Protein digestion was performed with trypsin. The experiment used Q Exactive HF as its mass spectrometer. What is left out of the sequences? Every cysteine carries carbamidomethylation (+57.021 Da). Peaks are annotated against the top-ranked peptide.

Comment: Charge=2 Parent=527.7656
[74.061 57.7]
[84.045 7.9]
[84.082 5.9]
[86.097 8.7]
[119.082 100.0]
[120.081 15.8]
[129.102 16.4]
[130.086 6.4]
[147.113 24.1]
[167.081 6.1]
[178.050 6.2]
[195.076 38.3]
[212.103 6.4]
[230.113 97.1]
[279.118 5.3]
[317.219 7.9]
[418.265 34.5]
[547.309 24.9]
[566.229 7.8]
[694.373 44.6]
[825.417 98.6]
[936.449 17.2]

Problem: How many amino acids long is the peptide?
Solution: 9 amino acid residues.

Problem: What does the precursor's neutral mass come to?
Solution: 1053.517 Da; that is (m/z − 1.00728) times 2.

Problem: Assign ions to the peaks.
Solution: y(1)+ +K (147.11), y(3)+ +GI (317.22), y(4)+ +T (418.27), y(5)+ +E (547.31), y(6)+ +F (694.37), y(7)+ +M (825.42), b(2)+ +TQ (230.11), y(1)-H2O+ (129.10), y(1)-NH3+ (130.09), y(8)-NH3+ (936.45), b(2)-H2O+ (212.10), a(1)+ (74.06), internal MF (279.12), imm(E-H2O) (84.05), imm(K-NH3) (84.08), imm(L/I) (86.10), imm(F) (120.08)

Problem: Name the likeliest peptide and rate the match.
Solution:
1. TQMFETGIK (confidence 99%)